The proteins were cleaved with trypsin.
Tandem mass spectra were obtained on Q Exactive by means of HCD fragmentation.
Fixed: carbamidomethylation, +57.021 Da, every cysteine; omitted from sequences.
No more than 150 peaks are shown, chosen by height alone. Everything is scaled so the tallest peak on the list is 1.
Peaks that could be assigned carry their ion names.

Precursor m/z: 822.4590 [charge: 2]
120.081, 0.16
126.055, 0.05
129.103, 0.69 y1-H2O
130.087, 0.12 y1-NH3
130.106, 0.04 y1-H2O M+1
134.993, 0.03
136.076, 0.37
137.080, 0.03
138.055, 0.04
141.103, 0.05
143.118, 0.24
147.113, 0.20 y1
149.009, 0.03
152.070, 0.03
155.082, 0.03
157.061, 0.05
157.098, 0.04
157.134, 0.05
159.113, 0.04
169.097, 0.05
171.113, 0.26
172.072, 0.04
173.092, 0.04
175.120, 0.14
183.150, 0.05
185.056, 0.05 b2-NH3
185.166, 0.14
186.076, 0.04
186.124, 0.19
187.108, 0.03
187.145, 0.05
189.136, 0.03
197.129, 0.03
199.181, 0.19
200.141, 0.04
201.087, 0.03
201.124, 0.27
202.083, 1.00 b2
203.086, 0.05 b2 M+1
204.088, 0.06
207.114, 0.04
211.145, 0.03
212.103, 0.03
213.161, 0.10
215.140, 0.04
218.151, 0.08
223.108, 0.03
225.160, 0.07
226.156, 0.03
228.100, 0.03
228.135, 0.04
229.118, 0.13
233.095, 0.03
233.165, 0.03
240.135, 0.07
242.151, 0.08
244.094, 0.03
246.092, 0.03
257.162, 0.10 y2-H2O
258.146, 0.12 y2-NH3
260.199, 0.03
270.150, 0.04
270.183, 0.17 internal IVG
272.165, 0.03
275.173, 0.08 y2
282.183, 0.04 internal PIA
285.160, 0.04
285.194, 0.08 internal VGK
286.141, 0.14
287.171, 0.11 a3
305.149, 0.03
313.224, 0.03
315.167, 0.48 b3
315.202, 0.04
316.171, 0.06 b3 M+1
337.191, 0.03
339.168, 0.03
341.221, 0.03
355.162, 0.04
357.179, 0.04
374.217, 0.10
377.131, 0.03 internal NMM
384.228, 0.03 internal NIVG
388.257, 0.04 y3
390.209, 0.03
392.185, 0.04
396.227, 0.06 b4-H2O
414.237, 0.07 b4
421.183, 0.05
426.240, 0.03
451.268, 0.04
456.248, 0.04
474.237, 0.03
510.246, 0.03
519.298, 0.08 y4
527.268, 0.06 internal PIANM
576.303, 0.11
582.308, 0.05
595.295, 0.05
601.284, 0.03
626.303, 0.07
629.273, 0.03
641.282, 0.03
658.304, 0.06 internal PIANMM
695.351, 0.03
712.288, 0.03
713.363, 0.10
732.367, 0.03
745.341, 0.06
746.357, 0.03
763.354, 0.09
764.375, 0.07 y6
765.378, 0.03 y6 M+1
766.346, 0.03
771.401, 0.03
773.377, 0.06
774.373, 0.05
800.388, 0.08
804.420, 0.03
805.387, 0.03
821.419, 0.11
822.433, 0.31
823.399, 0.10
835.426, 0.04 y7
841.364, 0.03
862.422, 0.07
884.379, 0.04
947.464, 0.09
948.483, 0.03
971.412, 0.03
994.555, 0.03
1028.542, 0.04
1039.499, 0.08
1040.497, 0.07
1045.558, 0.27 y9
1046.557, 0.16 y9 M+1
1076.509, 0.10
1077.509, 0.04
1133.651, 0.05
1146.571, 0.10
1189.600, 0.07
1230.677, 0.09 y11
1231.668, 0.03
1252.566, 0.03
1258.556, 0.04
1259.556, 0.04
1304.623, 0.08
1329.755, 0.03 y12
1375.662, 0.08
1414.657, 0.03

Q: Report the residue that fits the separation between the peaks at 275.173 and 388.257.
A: It works out to 113.084, which fits leucine or isoleucine (L/I) (residue mass 113.084).

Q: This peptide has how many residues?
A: 15 residues.

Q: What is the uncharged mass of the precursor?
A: 1642.903 Da, from (m/z − 1.00728) × 2.

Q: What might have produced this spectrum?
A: SNIVGKPIANMMLQK
Confidence: 99%

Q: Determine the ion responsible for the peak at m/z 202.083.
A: The ion at m/z 202.083 is b2, corresponding to the first 2 residues (SN), charge 1+.

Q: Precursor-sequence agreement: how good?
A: The theoretical value, m/z 822.4522, yields a relative error of +8.3 ppm.